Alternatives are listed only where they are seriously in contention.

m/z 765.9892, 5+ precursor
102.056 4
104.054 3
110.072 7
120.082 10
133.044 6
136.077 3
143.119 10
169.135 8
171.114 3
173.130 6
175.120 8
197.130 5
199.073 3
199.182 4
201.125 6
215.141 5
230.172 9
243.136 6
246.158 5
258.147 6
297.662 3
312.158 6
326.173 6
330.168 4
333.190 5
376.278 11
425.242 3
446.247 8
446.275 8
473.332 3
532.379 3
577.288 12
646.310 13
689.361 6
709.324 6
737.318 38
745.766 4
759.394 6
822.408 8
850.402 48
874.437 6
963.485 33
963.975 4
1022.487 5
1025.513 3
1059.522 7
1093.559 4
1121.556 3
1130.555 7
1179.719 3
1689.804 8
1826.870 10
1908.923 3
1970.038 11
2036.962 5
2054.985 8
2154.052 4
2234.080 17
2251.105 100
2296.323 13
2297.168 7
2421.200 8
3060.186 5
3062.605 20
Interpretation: [TMT6plex]-SEMC[Carbamidomethyl]LILESLGIPVEVHHH[Carbamidomethyl]EVAGQGQNEIGTR
Match probability: 0.35
Alternatives: [TMT6plex]-SEMC[Carbamidomethyl]LILESLGIPVEVHH[Carbamidomethyl]HEVAGQGQNEIGTR (prob. 0.30); another sequence or form (prob. 0.35)
Positional isomers that this scan does not fully resolve.
Fragment ions (best match):
102.056 Imm-E
104.054 Imm-M
110.072 Imm-H
133.044 Imm-C(cam)
143.119 int LG-CO
169.135 int PV-CO
171.114 int LG
173.130 int SL-CO
175.120 y1
197.130 int PV
201.125 int SL
215.141 int LE-CO
230.172 cleaved tag
243.136 int LE
258.147 int SLG
312.158 int LES-H2O
326.173 int PVE
330.168 int LES
333.190 y3
425.242 int PVEV
446.247 b2
446.275 y4
577.288 b3
689.361 y6
709.324 a4
737.318 b4
822.408 a5
850.402 b5
874.437 y8
963.485 b6
1059.522 y10
1130.555 y11
1689.804 y15
1826.870 y16
1908.923 y17-NH3
2036.962 y18-H2O
2054.985 y18
2154.052 y19
2234.080 y20-NH3
2251.105 y20
2421.200 y22

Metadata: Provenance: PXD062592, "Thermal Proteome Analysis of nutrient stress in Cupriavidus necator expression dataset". The sample is from Cupriavidus necator H16. Recorded for this sample: strain: H16; material: cells. Protease: trypsin. MS used: Q Exactive. Fragment peaks have been charge-reduced to 1+ wherever their charge could be determined.